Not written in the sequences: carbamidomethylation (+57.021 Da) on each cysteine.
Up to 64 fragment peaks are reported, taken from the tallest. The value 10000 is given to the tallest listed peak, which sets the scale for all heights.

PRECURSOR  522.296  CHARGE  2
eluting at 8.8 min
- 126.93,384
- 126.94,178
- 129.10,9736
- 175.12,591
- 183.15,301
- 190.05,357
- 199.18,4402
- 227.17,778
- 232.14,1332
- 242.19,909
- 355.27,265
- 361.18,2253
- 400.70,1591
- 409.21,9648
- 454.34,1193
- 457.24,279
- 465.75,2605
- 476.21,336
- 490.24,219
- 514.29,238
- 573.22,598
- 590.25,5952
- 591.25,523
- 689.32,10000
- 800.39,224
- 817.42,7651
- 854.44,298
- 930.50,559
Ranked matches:
#1 LLKVNDEGR	0.99
Calculated mass: 1042.5771 Da
Explained intensity: 81%
Fragment matches: {"y1+": 175.12, "y2+": 232.14, "y3+": 361.18, "y4+": 476.21, "y5+": 590.25, "y6+": 689.32, "y7+": 817.42, "y7++": 409.21, "y8+": 930.50, "y8++": 465.75, "b2+": 227.17, "b3+": 355.27, "b4+": 454.34, "y5-NH3+": 573.22, "y7-NH3+": 800.39, "y7-NH3++": 400.70, "y8-NH3++": 457.24, "a2+": 199.18, "internal LK": 242.19}

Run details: Digested with trypsin. Fragmentation: HCD.